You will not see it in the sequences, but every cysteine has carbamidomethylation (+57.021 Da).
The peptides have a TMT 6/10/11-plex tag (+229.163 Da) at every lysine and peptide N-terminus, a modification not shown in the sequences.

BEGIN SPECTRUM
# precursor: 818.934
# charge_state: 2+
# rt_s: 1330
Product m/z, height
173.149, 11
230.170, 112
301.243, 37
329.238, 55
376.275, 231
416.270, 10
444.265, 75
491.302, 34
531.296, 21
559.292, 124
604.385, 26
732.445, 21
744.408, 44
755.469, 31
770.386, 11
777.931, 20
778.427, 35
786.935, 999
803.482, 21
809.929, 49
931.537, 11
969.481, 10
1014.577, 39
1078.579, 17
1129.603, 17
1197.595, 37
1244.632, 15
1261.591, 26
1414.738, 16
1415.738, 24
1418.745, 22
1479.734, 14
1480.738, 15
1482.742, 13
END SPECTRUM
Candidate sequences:
#1 VDDM(ox)QAQLDK: almost certain
Monoisotopic mass: 1635.8544 Da
Bonds covered: 9 of 9
Protein: Uncharacterized protein (DQK91_13255, A0A6P1ZG23)
Species: Oceanidesulfovibrio marinus
Labelled peaks: [(786.94, "precursor-CH4SO^2"), (376.28, "y(1)"), (559.29, "b(3)"), (230.17, "whole tag"), (444.27, "b(2)"), (329.24, "b(1)"), (809.93, "precursor-H2O^2"), (1014.58, "y(7)-CH4SO"), (1197.60, "b(9)-CH4SO"), (301.24, "a(1)"), (491.30, "y(2)"), (604.39, "y(3)"), (1261.59, "b(9)"), (531.30, "a(3)"), (732.45, "y(4)"), (803.48, "y(5)"), (1078.58, "y(7)"), (1129.60, "y(8)-CH4SO"), (1244.63, "y(9)-CH4SO"), (931.54, "y(6)"), (770.39, "b(5)-CH4SO"), (969.48, "b(7)-CH4SO"), (416.27, "a(2)")]

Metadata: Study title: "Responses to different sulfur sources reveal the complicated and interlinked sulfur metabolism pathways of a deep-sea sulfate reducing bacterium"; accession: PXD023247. In terms of species, the sample is from Oceanidesulfovibrio marinus. Sample conditions: run type: fraction series; strain: CS1; material: cells. Digestion was done with trypsin. The instrument in this experiment was Q Exactive Plus; ions were fragmented by HCD.